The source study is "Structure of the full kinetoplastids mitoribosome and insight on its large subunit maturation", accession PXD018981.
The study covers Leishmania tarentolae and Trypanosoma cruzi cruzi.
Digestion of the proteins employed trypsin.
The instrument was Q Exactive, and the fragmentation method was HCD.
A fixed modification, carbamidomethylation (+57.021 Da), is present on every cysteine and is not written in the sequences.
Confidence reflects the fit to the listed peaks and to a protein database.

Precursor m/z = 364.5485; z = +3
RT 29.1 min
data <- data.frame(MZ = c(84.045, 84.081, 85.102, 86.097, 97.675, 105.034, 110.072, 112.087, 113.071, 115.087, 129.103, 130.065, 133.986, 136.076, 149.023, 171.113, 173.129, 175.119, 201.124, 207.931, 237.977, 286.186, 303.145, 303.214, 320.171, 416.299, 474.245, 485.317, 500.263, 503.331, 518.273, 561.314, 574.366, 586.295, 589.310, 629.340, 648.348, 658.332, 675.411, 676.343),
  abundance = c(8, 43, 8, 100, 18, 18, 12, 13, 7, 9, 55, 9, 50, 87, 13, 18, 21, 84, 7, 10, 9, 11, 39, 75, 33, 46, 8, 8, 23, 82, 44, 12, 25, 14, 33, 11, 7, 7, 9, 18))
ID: YRPTASLKR
Confidence: secure
Precursor error: -1.0 ppm; Explained intensity: 75%; Taxon: Leishmania tarentolae; Observed mass: 1090.624 Da; Order taken from the database: Y1-R2
Assignments: imm L/I = 86.097; imm Y = 136.076; y1 = 175.119; y4 = 503.331; y2 = 303.214; y3 = 416.299; b4 = 518.273; imm K-NH3 = 84.081; b2-NH3 = 303.145; b5 = 589.310; b2 = 320.171; y5 = 574.366; b4-H2O = 500.263; internal SL-CO = 173.129; b6 = 676.343; imm R-NH3 = 112.087; a5 = 561.314; y2-NH3 = 286.186; y6 = 675.411; y4-H2O = 485.317; internal SL = 201.124; b6-H2O = 658.332; a6 = 648.348